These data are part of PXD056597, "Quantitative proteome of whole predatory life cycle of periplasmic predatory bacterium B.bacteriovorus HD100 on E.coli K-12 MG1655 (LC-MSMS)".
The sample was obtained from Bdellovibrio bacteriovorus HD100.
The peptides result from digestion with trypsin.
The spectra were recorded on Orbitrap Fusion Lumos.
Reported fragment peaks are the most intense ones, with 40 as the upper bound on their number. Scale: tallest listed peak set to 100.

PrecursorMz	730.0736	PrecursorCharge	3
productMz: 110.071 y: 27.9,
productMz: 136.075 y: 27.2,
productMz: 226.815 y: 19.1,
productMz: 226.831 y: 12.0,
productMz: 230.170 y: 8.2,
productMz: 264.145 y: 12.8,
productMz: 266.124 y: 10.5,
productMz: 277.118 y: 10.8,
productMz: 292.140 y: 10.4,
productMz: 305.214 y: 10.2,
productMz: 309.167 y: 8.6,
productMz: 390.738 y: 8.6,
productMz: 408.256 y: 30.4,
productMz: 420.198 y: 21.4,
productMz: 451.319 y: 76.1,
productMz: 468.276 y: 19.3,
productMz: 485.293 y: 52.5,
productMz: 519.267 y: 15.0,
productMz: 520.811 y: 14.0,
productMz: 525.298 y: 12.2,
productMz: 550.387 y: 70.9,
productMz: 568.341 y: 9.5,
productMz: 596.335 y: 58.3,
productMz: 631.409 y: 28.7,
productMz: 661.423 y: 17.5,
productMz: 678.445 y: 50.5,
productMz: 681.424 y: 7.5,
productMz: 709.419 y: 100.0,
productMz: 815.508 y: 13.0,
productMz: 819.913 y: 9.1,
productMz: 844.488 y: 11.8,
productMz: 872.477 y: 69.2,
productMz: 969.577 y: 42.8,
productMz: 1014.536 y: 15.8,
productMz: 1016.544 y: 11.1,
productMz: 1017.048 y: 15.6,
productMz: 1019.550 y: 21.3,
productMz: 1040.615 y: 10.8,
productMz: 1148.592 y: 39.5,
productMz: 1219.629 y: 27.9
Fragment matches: Imm-H = 110.071, Imm-Y = 136.075, int. HQ = 266.124, int. FE = 277.118, int. PGH = 292.140, intact tag = 305.214, y4²⁺ = 408.256, int. PGHQ = 420.198, y1 = 451.319, b1 = 468.276, y6²⁺ = 485.293, int. PGHQV = 519.267, y7²⁺ = 520.811, b2 = 525.298, y2 = 550.387, a3 = 568.341, b3 = 596.335, y3-NH3 = 661.423, y3 = 678.445, a4 = 681.424, b4 = 709.419, y4 = 815.508, b12²⁺ = 819.913, a5 = 844.488, b5 = 872.477, y6 = 969.577, b6 = 1019.550, y7 = 1040.615, b7 = 1148.592, b8 = 1219.629
Suggested sequence: [TMTpro]-YGALYFEAPGHQVK[TMTpro]
Conf.: 99%
Monoisotopic mass: 2187.1974 Da
Matched intensity: 86%
Bond coverage: 12 of 13
Neutral mass: 2187.199 Da